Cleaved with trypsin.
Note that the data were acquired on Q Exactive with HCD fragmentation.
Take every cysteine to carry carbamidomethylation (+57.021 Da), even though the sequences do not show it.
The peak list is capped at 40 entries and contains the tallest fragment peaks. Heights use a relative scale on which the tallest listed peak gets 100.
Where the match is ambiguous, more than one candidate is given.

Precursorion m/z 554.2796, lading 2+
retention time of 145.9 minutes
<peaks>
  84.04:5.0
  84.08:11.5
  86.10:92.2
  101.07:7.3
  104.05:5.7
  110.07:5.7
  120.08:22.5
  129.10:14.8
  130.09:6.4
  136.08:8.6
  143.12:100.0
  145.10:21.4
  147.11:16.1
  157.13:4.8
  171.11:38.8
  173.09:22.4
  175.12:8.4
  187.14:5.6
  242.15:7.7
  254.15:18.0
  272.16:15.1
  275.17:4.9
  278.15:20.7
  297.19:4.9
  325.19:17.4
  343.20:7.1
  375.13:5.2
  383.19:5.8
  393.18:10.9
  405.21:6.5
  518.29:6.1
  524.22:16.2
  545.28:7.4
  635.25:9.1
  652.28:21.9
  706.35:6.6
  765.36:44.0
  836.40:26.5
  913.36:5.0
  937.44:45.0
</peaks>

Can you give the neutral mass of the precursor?
Mass (neutral) 1106.545 Da, computed as (m/z − 1.00728) × 2.

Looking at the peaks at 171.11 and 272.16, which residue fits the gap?
The gap amounts to 101.05; the matching residue is threonine (T) at residue mass 101.05.

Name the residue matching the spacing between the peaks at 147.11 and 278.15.
The gap equals 131.04 and corresponds to methionine (M), which has a residue mass of 131.04.

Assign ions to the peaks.
  143.12 a2
  86.10 immonium L/I
  937.44 y8
  765.36 y6
  171.11 b2
  836.40 y7
  173.09 internal TA
  652.28 y5
  145.10 internal TA-CO
  278.15 y2
  254.15 b3-H2O
  325.19 b4-H2O
  524.22 y4
  147.11 y1
  272.16 b3
  129.10 y1-H2O
  84.08 immonium K-NH3
  393.18 y3
  635.25 y5-NH3
  242.15 internal LQ
  545.28 precursor-H2O²⁺
  101.07 immonium Q
  343.20 b4
  130.09 y1-NH3
  383.19 y6²⁺
  104.05 immonium M
  375.13 internal QMD
  84.04 immonium Q-NH3

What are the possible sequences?
GITALQMDMK (almost certain, 99%)

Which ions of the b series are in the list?
b2, b3 and b4.

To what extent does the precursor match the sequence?
Taking 554.2805 as the calculated m/z, the error equals -1.6 ppm.